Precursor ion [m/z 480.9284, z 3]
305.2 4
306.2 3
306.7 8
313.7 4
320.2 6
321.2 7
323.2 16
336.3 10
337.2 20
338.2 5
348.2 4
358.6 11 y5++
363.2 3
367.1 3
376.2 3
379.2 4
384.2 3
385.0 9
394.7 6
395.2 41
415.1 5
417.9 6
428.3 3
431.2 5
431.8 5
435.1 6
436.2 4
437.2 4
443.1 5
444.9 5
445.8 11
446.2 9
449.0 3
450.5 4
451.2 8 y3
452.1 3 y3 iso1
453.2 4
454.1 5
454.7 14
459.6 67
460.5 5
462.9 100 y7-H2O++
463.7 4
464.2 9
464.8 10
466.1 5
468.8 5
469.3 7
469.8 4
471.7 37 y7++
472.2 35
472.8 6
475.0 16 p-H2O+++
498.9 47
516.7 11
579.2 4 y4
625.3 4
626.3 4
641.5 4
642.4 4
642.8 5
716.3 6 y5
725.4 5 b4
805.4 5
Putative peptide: [TMTpro]-GHLLHQM[Oxidation]ER [0.80]
Precursor neutral mass: 1439.763 Da

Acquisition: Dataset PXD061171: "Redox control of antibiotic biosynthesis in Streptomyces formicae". The sample under study is from Streptomyces formicae. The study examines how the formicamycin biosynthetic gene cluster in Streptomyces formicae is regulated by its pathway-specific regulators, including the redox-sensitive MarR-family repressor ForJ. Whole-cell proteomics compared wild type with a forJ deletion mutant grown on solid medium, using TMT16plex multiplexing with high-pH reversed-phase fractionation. Experimental condition: material: whole-cell biomass; medium: SFM agar; time: 5 days growth. The protease here was trypsin. Precursors were fragmented using CID; instrument: Orbitrap Eclipse. Fragment tolerance: 0.5 m/z.